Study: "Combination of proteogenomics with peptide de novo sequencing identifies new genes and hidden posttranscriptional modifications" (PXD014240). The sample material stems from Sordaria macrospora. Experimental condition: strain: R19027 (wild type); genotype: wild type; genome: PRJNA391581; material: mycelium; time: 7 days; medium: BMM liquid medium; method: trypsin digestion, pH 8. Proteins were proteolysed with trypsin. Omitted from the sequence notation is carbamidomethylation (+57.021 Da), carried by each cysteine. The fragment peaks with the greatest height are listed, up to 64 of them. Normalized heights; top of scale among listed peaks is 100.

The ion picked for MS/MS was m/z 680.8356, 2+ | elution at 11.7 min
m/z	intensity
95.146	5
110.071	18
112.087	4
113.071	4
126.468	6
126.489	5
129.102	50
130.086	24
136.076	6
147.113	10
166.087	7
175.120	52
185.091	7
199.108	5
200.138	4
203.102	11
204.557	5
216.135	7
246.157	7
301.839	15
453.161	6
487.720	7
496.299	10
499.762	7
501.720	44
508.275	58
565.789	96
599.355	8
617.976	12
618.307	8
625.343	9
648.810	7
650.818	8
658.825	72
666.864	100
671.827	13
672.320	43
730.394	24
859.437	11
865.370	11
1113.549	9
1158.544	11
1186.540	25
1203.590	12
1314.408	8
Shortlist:
* TEDRESFHLAR: 99%
Elemental formula: C57H89N19O20; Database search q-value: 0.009; Protein match: Cystathionine beta-synthase (SMACR_09602, A0A8S8ZJL7); Neutral mass: 1359.657 Da; Order not shown by the fragments: T1-E2, S6-F7
Fragment annotation: 110.07: immonium H | 112.09: immonium R-NH3 | 175.12: y1+ | 203.10: a2+ | 246.16: y2+ | 496.30: y4+ | 499.76: y8-NH3++ | 501.72: b8++ | 508.28: y8++ | 565.79: y9++ | 671.83: precursor-H2O++ | 672.32: precursor-NH3++ | 730.39: y6+ | 859.44: y7+ | 865.37: b7+ | 1113.55: y9-NH3+ | 1186.54: b10+